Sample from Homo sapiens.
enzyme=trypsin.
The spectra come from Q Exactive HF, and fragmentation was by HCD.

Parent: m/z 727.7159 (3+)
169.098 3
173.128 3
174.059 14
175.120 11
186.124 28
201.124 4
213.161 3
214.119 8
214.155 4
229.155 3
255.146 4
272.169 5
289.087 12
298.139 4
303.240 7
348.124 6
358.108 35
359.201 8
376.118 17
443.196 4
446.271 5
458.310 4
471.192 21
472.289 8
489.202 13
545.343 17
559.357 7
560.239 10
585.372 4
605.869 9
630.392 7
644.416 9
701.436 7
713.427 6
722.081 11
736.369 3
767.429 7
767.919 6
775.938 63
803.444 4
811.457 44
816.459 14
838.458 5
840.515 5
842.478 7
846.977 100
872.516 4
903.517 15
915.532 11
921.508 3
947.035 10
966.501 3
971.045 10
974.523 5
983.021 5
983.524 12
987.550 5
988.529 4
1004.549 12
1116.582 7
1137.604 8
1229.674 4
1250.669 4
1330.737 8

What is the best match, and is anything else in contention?
(+42.01)-MDSLAAPQDRLVEQLLSPR
Estimated probability: 99%

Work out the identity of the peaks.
{"169.098": "internal AP", "173.128": "internal SL-CO", "174.059": "b1", "175.120": "y1", "201.124": "internal SL", "213.161": "internal LV", "255.146": "y2-NH3", "272.169": "y2", "289.087": "b2", "348.124": "a3", "358.108": "b3-H2O", "359.201": "y3", "376.118": "b3", "471.192": "b4-H2O", "472.289": "y4", "489.202": "b4", "560.239": "b5", "585.372": "y5", "605.869": "y10 2+", "713.427": "y6", "767.429": "y13-NH3 2+", "775.938": "y13 2+", "811.457": "y14 2+", "838.458": "y15-NH3 2+", "842.478": "y7", "846.977": "y15 2+", "903.517": "y16 2+", "947.035": "y17 2+", "1004.549": "y18 2+"}